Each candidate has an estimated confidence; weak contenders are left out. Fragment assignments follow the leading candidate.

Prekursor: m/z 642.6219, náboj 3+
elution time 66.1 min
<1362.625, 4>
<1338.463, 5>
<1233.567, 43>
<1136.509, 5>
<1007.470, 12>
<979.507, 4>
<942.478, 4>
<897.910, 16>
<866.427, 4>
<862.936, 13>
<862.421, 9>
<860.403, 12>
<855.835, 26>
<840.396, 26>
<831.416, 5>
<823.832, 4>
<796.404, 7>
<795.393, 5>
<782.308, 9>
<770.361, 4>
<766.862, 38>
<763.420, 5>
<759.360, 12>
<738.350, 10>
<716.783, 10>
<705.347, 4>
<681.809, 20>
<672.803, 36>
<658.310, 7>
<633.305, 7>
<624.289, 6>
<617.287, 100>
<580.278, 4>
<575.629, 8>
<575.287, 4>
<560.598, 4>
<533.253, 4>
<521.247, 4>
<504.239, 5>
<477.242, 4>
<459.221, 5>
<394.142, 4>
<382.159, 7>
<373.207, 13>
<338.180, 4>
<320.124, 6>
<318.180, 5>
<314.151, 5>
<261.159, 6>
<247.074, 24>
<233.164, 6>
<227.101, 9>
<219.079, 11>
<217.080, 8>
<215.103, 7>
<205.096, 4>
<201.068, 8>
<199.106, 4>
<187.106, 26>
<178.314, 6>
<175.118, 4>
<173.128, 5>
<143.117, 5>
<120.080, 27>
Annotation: 175.12 is y1, 521.25 is y4, 658.31 is y5, 759.36 is y6, 860.40 is y7, 1007.47 is y8, 504.24 is y8^2, 1136.51 is y9, 1233.57 is y10, 617.29 is y10^2, 681.81 is y11^2, 738.35 is y12^2, 766.86 is y13^2, 840.40 is y14^2, 560.60 is y14^3, 897.91 is y15^2, 247.07 is b2, 394.14 is b3, 672.80 is y11-H2O^2, 219.08 is a2, 199.11 is internal EP-CO, 205.10 is internal FG, 227.10 is internal EP, 318.18 is internal FGL, 320.12 is internal DFG, 120.08 is imm F
Best candidate: MDFGLEPEFTTHNTMR (near certain)
Elemental formula: C83H124N22O27S2 | Calculated mass: 1924.8448 Da | Mass error: -0.5 ppm | Share of listed intensity explained: 63% | Cleavages seen: 13 of 15 | Measured neutral mass: 1924.844 Da

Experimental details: The study covers Yarrowia lipolytica and Rhodotorula toruloides. The sample: strain: IFO0880; material: cells; method: label-free data-dependent acquisition, Orbitrap Fusion Lumos. Digestion enzyme: trypsin. Which fragmentation method? HCD.